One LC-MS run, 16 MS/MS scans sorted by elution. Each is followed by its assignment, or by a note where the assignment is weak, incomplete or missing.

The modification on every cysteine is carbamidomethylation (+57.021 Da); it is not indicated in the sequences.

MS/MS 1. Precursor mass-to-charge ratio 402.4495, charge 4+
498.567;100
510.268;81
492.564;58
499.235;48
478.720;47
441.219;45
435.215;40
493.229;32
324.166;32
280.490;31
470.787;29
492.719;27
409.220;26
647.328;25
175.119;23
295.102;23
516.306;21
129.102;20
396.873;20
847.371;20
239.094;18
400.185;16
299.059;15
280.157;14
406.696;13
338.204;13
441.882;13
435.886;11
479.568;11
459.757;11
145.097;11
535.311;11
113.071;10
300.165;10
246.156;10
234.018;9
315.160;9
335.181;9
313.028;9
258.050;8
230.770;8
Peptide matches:
  LGDDRKSGMHTYAR (secure)
Precursor error: +0.4 ppm | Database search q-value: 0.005 | Order not fixed by the main ion series: G2-D3, D4-M9
Fragment matches:
y13+++: 498.567
y4: 510.268
y11+++: 441.219
y5++: 324.166
y3: 409.220
y5: 647.328
y1: 175.119
b8-NH3++: 406.696
y2: 246.156
y5-H2O++: 315.160

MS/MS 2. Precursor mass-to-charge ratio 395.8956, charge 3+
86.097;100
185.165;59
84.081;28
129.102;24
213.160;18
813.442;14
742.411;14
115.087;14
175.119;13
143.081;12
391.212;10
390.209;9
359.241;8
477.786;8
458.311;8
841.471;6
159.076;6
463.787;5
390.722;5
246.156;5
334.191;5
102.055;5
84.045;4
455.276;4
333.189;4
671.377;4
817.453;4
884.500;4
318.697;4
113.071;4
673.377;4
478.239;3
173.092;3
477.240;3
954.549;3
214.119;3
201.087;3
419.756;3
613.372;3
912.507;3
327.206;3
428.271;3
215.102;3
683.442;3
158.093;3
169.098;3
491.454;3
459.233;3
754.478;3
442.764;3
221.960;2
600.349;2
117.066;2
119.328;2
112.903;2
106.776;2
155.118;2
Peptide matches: not identified

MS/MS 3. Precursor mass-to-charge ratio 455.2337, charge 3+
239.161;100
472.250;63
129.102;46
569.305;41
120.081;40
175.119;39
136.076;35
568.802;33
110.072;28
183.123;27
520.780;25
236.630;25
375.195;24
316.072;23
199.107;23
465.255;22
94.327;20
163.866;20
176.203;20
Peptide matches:
  KLAEYTADPAER (probable)
Precursor error: +1.0 ppm | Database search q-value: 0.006 | Species: Trypanosoma cruzi | Order not fixed by the main ion series: K1-D8, A10-E11
Fragment matches:
y4: 472.250
y1: 175.119
Y immonium: 136.076
y4++: 236.630
y3: 375.195

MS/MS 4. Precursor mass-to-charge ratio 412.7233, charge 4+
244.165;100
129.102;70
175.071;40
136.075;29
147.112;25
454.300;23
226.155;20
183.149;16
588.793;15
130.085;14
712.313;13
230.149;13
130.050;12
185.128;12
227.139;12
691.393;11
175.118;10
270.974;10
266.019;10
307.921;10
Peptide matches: none found

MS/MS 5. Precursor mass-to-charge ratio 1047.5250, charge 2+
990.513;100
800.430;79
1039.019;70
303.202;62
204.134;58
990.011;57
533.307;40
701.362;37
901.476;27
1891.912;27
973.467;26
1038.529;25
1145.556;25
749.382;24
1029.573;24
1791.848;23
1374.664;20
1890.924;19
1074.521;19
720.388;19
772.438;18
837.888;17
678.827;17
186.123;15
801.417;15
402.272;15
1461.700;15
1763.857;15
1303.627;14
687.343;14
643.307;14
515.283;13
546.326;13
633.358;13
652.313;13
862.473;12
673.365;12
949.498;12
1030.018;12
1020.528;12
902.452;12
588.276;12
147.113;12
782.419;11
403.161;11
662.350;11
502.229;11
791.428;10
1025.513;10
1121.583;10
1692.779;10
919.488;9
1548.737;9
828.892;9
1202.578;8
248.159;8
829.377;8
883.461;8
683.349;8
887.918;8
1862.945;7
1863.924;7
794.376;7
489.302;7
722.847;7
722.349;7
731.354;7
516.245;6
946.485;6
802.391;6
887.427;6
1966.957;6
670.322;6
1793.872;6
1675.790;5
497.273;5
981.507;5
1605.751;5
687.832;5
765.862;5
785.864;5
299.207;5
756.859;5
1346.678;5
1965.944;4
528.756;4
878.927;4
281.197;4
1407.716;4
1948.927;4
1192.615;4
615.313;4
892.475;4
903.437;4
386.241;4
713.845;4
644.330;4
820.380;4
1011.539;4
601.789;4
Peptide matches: none found

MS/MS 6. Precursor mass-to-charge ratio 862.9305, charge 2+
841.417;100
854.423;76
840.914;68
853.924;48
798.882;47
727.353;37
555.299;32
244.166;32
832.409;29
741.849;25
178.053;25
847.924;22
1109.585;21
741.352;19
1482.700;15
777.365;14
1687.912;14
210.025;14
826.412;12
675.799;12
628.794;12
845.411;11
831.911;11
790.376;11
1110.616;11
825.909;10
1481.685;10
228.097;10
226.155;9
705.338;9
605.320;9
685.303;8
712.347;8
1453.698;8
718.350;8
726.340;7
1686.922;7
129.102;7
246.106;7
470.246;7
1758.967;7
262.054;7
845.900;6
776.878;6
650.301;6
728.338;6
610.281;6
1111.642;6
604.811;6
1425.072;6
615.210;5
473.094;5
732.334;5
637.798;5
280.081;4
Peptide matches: unassigned

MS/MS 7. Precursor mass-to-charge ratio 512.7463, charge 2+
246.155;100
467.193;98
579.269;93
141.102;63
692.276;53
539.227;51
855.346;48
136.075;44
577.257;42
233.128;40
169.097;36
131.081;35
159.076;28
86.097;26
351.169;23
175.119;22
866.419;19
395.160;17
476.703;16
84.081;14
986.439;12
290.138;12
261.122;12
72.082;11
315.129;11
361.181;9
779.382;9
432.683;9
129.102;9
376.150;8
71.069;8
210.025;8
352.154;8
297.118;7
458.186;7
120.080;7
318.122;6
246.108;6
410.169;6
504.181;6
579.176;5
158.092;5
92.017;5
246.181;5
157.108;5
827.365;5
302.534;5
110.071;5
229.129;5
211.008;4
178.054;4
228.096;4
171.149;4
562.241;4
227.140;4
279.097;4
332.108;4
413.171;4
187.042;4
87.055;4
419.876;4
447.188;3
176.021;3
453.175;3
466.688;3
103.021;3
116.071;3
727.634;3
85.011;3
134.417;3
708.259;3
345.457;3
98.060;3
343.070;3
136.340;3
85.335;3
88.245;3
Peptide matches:
  SASSLPFCR (uncertain)
Fragment matches:
y4: 579.269
a2: 131.081
b2: 159.076
L/I immonium: 86.097
y1: 175.119
y7: 866.419
y4++: 290.138
b4-H2O: 315.129
y6: 779.382
F immonium: 120.080
y2-NH3: 318.122
b3: 246.108
y1-NH3: 158.092
y1-H2O: 157.108
b3-H2O: 228.096
y4-NH3: 562.241

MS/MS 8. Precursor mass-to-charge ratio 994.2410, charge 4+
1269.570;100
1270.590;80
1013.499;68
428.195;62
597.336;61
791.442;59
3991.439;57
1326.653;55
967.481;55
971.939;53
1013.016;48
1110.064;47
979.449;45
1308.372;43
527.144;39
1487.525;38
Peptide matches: unassigned

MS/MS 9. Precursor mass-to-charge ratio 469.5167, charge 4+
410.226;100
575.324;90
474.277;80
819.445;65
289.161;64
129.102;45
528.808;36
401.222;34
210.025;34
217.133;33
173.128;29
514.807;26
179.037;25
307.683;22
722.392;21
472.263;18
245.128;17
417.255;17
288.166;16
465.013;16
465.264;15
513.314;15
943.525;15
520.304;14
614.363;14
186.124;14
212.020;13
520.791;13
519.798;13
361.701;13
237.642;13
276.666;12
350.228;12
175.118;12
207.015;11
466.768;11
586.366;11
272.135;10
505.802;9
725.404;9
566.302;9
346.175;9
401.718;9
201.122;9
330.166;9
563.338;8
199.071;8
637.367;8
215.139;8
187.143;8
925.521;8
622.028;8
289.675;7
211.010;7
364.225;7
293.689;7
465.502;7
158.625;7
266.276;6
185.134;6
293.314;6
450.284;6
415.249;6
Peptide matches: none found

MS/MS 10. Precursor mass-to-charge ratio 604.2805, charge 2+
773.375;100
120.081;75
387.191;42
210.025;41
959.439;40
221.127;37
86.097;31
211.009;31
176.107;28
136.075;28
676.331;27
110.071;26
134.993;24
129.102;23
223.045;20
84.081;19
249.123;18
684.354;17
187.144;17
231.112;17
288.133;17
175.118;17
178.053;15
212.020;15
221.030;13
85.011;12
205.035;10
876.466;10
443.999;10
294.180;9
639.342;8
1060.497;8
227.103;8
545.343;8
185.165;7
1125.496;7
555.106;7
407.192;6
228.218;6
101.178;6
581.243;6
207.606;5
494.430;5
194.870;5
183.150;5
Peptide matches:
  FTGEPPSWMR (probable)
Precursor error: -2.3 ppm | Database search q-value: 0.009 | Order not fixed by the main ion series: F1-T2, G3-E4, P5-M9
Fragment matches:
y6: 773.375
F immonium: 120.081
y6++: 387.191
y8: 959.439
a2: 221.127
b2: 249.123
b2-H2O: 231.112
b3-H2O: 288.133
y1: 175.118
int(EP): 227.103

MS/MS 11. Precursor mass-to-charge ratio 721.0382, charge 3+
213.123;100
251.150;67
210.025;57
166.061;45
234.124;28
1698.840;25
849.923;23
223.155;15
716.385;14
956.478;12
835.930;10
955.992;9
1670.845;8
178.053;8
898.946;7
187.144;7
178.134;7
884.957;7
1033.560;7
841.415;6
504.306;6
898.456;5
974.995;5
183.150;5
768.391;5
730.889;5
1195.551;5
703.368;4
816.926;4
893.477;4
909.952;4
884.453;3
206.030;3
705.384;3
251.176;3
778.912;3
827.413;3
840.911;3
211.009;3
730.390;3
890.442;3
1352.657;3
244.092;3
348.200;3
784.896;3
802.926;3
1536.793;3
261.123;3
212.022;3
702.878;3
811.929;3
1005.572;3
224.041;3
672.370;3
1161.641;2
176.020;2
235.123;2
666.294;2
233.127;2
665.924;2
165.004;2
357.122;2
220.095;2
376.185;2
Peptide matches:
  IHPLHRPDGFLKENMYPP (uncertain)
Fragment matches:
y2: 213.123
b2: 251.150
a2: 223.155
int(PLHRPD): 716.385
y16++: 955.992
y15-NH3++: 898.946
b15-NH3++: 884.957
int(PLHR): 504.306
y15-H2O++: 898.456
b16++: 974.995
b15-H2O++: 884.453
b3: 348.200
y3: 376.185

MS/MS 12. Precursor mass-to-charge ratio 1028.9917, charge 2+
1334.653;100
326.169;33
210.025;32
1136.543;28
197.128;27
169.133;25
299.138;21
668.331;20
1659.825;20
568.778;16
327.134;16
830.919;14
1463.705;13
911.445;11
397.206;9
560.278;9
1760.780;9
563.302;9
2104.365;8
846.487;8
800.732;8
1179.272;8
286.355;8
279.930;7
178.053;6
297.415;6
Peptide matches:
  YYAPVEPTPQQACTLYR (probable)
Precursor error: -1.7 ppm | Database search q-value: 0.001 | Order not fixed by the main ion series: P4-V5, P7-T8, P9-Q10, Q11-R17
Fragment matches:
y11: 1334.653
int(PVE): 326.169
y9: 1136.543
int(PV): 197.128
int(PV-CO): 169.133
a2: 299.138
y14: 1659.825
y9++: 568.778
b2: 327.134
y12: 1463.705
y7: 911.445
int(APVE): 397.206

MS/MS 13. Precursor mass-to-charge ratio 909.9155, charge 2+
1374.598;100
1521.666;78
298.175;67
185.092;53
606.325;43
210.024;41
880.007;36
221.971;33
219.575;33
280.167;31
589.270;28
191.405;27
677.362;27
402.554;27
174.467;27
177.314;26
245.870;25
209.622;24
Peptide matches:
  SPLFCSSEYAASSSLGR (probable)
Precursor error: -4.9 ppm | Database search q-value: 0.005 | Order not fixed by the main ion series: S1-P2, C5-A10, S12-R17
Fragment matches:
y13: 1374.598
y14: 1521.666
b3: 298.175
b2: 185.092
y6: 606.325
b3-H2O: 280.167
y7: 677.362

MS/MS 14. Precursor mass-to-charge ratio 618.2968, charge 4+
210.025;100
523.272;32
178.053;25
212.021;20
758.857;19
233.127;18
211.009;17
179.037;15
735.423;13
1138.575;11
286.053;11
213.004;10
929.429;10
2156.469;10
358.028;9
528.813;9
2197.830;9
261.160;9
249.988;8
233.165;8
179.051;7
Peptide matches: no peptide assigned

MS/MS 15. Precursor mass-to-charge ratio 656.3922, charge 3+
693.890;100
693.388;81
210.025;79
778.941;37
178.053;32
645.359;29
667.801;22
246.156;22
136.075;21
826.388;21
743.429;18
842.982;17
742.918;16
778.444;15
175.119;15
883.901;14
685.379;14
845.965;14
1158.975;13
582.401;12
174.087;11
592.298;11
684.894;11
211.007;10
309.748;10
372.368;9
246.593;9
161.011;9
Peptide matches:
  LGLKAVPPPLFGYPVSRR (uncertain)
Fragment matches:
y12++ 13C: 693.890
y12++: 693.388
Y immonium: 136.075
y13++: 742.918
y14++: 778.444
y1: 175.119
b6: 582.401

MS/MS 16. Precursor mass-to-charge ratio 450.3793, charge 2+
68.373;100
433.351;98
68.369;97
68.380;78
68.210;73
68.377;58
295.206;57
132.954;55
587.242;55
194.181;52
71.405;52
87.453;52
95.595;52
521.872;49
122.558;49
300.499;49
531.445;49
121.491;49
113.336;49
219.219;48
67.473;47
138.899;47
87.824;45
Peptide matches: none found

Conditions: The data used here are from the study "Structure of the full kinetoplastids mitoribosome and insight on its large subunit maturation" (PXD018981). Species listed for the study: Leishmania tarentolae and Trypanosoma cruzi cruzi. Protease for the digest: trypsin. The experiment used Q Exactive as its mass spectrometer.